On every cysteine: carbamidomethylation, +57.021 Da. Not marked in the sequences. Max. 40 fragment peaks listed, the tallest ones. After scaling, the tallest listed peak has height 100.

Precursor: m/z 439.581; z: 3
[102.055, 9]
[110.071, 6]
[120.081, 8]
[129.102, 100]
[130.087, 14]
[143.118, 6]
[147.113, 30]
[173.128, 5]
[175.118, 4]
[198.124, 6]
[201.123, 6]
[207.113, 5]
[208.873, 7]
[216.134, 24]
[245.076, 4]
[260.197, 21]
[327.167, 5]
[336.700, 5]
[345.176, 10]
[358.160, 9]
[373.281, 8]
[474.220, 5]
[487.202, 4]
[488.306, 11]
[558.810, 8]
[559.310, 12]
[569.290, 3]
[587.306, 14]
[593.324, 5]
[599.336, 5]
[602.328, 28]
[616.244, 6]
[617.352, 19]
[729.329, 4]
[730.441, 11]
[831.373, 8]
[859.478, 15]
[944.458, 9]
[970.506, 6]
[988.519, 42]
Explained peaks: y1 +K = 147.113, y2 +I = 260.197, y3 +I = 373.281, y4 +D = 488.306, y5 +E = 617.352, y6 +I = 730.441, y7 +E = 859.478, y8 +E = 988.519, y9++ +K = 558.810, y10++ +S = 602.328, b2 +IS = 201.123, b5 +KEE = 587.306, b8 +IED = 944.458, y1-H2O = 129.102, y1-NH3 = 130.087, y5-H2O = 599.336, y8-H2O = 970.506, y10-H2O++ = 593.324, b5-H2O = 569.290, a2 = 173.128, a5 = 559.310, int(SK-H2O) = 198.124, int(SK) = 216.134, int(ED) = 245.076, int(SKE-H2O) = 327.167, int(SKE) = 345.176, int(IED) = 358.160, int(SKEE) = 474.220, int(EIED) = 487.202, Imm-E = 102.055
Suggested sequence: ISKEEIEDIIK
Reliability: 99%
Other possibilities: none
Mods: none; Elemental formula: C58H101N13O21; Theoretical neutral mass: 1315.7235 Da; Matched intensity: 88%; Backbone bonds with an ion: 10 of 10; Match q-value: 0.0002

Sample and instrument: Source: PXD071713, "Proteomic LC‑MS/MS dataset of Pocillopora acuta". The sample under study is from Pocillopora acuta. Recorded for this sample: material: whole larvae (pool of 10); time: stage 4 settler. Proteolysis was carried out with trypsin. Fragmentation was carried out by HCD, with Q Exactive HF as the instrument.